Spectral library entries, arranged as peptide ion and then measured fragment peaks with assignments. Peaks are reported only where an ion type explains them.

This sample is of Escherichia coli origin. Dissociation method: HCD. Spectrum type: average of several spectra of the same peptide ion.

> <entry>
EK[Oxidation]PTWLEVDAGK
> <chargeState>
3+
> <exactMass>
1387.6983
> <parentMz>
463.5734
n  Peak m/z  Abundance  ion
1  102.055  307  a1
2  129.103  999  y1-H2O
3  130.087  212  y1-NH3
4  147.113  380  y1
5  159.093  63  immonium W
6  186.124  172  y2-H2O
7  187.109  98  y2-NH3
8  204.135  612  y2
9  244.094  39  internal-DAG
10  258.145  109  y3-NH3
11  275.172  549  y3
12  320.660  46  b5-H2O++
13  326.136  148  internal-EVD-H2O
14  344.149  59  internal-EVD
15  390.199  480  y4
16  442.213  84  b7-NH3++
17  489.268  313  y5
18  529.275  64  internal-K[Oxidation]PTW
19  600.299  113  y6-H2O
20  618.310  303  y6
21  640.310  161  b5-H2O
22  658.316  78  b5
23  731.398  92  y7
Conf.: confident

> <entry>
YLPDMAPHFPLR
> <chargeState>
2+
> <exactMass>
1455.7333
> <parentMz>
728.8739
n  Peak m/z  Abundance  ion
1  104.053  27  immonium M
2  110.072  66  immonium H
3  120.081  120  immonium F
4  136.076  808  immonium Y
5  175.119  160  y1
6  185.092  87  internal-PD-CO
7  213.087  480  internal-PD
8  235.119  99  internal-PH
9  249.160  731  a2
10  277.154  128  b2
11  326.171  45  internal-LPD
12  344.127  406  internal-PDM
13  383.722  87  y6++
14  385.255  264  y3
15  484.760  51  y8++
16  532.324  151  y4
17  590.799  291  y10++
18  649.275  37  internal-PDMAPH
19  669.382  82  y5
20  766.435  999  y6
21  837.472  229  y7
22  968.513  227  y8
23  1083.539  153  y9
24  1180.592  611  y10
Conf.: confident